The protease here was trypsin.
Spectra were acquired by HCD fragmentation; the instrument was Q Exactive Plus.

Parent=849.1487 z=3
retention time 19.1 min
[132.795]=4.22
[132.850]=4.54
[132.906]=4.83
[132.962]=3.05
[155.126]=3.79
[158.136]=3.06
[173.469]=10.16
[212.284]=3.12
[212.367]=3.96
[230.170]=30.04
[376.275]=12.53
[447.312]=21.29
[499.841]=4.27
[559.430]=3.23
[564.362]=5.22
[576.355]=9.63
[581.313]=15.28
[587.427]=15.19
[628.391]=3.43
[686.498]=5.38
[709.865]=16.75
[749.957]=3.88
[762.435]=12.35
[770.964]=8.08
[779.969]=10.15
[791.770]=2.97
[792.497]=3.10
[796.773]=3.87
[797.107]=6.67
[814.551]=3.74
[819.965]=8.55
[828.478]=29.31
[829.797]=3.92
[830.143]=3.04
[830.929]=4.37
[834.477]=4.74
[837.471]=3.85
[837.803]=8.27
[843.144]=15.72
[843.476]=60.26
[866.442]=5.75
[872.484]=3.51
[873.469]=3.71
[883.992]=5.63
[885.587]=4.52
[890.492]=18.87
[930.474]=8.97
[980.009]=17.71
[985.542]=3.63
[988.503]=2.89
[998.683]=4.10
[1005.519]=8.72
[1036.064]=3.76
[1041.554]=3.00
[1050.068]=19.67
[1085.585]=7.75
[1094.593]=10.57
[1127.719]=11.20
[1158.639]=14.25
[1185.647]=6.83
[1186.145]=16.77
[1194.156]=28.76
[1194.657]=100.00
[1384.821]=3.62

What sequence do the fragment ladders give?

Precursor m/z 849.1487, charge 3+, neutral mass 2544.424 Da.

In the y series, reading runs from the C-terminus and begins at water plus a proton (19.018):
y1 376.275: +357.257 = K(+229.16)
y2 447.312: +71.037 = A
y3 576.355: +129.043 = E
y4 762.435: +186.080 = W
y5 890.492: +128.057 = Q
y6 1005.519: +115.027 = D
Gap from the last y ion to MH+: 1539.91 = residues left unassigned

b ions, from the N-terminus, starting at a proton (1.007):
b1 587.427: +586.420 = K(+229.16) with the terminal +229.16
b2 686.498: +99.071 = V
b3 814.551: +128.053 = Q
b4 885.587: +71.036 = A
b5 998.683: +113.096 = L/I
b6 1127.719: +129.036 = E
b8 1384.821: +257.102 = perhaps A + W, or C(+57.02) + P, or E + Q (order unknown)

Across the two ladders, b 1384.821 to the complement of y 1005.519: 156.10 = R

What the steps support is [TMT6plex]-K[TMT6plex]VQALE[257.102]RDQWEAK[TMT6plex]; they leave the rest open. L = Leu or Ile.

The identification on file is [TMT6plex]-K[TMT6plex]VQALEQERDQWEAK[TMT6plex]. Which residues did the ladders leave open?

QE weighs 257.101, for the gap of 257.102.
The whole peptide comes to 2544.427 Da, against 2544.424 measured.

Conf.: 99%
Fragment annotation: cleaved tag (230.170) | y1 (376.275) | y2 (447.312) | b5++ (499.841) | a1 (559.430) | b6++ (564.362) | y3 (576.355) | y7++ (581.313) | b1 (587.427) | b7++ (628.391) | b2 (686.498) | y9++ (709.865) | y4 (762.435) | b9++ (770.964) | b3 (814.551) | b10-NH3++ (819.965) | b10++ (828.478) | y11++ (830.929) | p-H2O+++ (843.144) | p-NH3+++ (843.476) | y12++ (866.442) | y5-H2O (872.484) | y5-NH3 (873.469) | b11-NH3++ (883.992) | b4 (885.587) | y5 (890.492) | y13++ (930.474) | y14++ (980.009) | b12++ (985.542) | b5 (998.683) | y6 (1005.519) | b13-NH3++ (1041.554) | b13++ (1050.068) | b14++ (1085.585) | b6 (1127.719) | b8 (1384.821)